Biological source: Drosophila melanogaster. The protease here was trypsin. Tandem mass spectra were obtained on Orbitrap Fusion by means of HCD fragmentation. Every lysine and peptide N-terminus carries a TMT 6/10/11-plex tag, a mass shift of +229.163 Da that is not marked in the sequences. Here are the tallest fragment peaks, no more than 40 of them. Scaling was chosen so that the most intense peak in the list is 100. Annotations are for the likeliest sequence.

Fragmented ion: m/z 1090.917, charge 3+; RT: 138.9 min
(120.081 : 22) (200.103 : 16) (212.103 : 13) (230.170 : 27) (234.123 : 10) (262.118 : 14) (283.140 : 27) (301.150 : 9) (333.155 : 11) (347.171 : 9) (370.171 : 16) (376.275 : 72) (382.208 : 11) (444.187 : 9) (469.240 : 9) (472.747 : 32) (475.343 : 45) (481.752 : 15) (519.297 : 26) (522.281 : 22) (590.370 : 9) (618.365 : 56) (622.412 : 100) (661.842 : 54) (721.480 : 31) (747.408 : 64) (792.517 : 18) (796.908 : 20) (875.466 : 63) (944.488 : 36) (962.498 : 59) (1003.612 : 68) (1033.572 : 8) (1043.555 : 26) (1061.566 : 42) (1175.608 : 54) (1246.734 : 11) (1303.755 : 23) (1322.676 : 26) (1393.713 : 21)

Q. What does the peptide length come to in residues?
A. Length: 27 residues.

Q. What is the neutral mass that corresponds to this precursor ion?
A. 3269.729 Da, which is the difference m/z − 1.00728 multiplied by 3.

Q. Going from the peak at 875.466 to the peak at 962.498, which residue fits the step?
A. Gap 87.032: serine (S), residue mass 87.032.

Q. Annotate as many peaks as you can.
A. 376.275 y1+ | 475.343 y2+ | 622.412 y3+ | 721.480 y4+ | 792.517 y5+ | 1003.612 y7+ | 1246.734 y10+ | 1303.755 y11+ | 519.297 b3+ | 618.365 b4+ | 747.408 b5+ | 875.466 b6+ | 962.498 b7+ | 1061.566 b8+ | 1175.608 b9+ | 1322.676 b10+ | 1393.713 b11+ | 944.488 b7-H2O+ | 1043.555 b8-H2O+ | 590.370 a4+ | 1033.572 a8+ | 200.103 int. AQ | 212.103 int. PN | 234.123 int. NF-CO | 262.118 int. NF | 283.140 int. PNA | 301.150 int. SVN | 333.155 int. NFA | 347.171 int. FAQ | 370.171 int. SPNA | 382.208 int. PNAV | 120.081 Imm-F | 230.170 intact tag

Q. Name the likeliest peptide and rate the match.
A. TSTVEQSVNFAQAFDLGGVSPNAVFVK
Confidence: 99%
Close rivals: n/a